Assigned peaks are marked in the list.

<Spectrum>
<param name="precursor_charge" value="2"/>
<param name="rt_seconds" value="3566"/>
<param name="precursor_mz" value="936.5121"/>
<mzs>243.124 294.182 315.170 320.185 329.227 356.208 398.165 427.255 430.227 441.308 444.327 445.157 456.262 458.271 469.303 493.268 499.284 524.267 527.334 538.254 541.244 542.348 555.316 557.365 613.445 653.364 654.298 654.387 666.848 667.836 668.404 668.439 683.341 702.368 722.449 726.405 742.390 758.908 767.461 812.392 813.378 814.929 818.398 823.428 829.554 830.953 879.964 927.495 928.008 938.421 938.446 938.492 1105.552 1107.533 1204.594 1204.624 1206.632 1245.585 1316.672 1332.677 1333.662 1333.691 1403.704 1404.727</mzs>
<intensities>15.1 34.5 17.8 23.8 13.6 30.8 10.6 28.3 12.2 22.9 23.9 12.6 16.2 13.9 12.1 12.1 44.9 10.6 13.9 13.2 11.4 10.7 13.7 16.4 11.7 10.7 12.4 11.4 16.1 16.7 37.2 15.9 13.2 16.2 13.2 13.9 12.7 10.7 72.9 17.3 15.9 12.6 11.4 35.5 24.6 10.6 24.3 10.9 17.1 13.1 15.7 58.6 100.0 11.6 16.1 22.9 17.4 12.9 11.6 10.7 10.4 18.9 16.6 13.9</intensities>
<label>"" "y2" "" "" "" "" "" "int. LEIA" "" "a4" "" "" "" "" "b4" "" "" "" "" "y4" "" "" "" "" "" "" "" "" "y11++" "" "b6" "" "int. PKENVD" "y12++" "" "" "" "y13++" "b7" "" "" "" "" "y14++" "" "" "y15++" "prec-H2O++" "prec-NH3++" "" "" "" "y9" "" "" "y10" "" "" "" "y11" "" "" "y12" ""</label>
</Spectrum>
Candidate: LLEIAQVPKENVDEFK
Est. probability: 0.99
Alternatives: n/a
Modified residues: none
Formula: C85H138N20O27
Explained intensity: 41%
Measured neutral mass: 1871.010 Da
Residues whose order the peaks leave open: P8-V12, D13-E14, F15-K16

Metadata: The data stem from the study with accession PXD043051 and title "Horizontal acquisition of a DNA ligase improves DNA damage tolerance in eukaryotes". The sample derives from Adineta vaga. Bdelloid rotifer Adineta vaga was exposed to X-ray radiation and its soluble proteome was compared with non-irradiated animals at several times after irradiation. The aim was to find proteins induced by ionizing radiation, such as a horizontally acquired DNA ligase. Recorded for this sample: material: whole animal soluble protein extract. Proteins were digested with trypsin. The data come from timsTOF Pro.